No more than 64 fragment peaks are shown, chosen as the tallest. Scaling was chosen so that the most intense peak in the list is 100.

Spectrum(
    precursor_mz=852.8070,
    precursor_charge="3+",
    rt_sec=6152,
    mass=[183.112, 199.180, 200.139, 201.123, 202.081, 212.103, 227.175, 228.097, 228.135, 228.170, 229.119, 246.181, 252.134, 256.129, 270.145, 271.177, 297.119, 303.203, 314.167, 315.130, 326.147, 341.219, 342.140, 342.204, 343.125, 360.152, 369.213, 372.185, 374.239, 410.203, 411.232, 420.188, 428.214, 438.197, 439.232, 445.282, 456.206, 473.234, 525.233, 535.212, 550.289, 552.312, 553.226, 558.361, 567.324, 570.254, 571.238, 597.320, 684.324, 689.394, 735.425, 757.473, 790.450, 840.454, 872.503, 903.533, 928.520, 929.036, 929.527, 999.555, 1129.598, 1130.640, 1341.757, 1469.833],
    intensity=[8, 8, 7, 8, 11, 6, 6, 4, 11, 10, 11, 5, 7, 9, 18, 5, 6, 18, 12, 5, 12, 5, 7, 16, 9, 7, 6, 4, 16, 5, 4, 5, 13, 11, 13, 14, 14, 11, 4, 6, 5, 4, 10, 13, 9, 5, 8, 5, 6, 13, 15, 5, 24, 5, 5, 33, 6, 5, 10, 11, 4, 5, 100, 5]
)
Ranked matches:
  TGSNLDLISSVKPNNILTMLAAGVK - 50%
  TGSNLDLLSSVKPNNILTMLAAGVK - 50%
Leucine and isoleucine cannot be told apart here.
Observed mass: 2555.399 Da
Labelled peaks under the best match: 246.181 y2 +VK, 303.203 y3 +G, 374.239 y4 +A, 445.282 y5 +A, 558.361 y6 +L, 689.394 y7 +M, 790.450 y8 +T, 903.533 y9 +L, 1130.640 y11 +NI, 1341.757 y13 +PN, 1469.833 y14 +K, 735.425 y14 2+, 928.520 y18 2+, 360.152 b4, 473.234 b5 +L, 228.170 y2-H2O, 228.097 b3-H2O, 342.140 b4-H2O, 343.125 b4-NH3, 456.206 b5-NH3, 570.254 b6-H2O, 571.238 b6-NH3, 684.324 b7-NH3, 183.112 internal IS-H2O, 199.180 internal LI-CO, 200.139 internal NL-CO, 201.123 internal IS, 202.081 internal SN, 212.103 internal PN, 227.175 internal LI, 228.135 internal NL, 229.119 internal LD, 326.147 internal PNN, 341.219 internal NIL, 342.204 internal LDL, 372.185 internal GSNL, 439.232 internal PNNI, 552.312 internal PNNIL

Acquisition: Taxon: Priestia megaterium NBRC 15308 = ATCC 14581. The sample: strain: NBRC 15308 (ATCC 14581). Cleaved with trypsin. MS instrument: Q Exactive.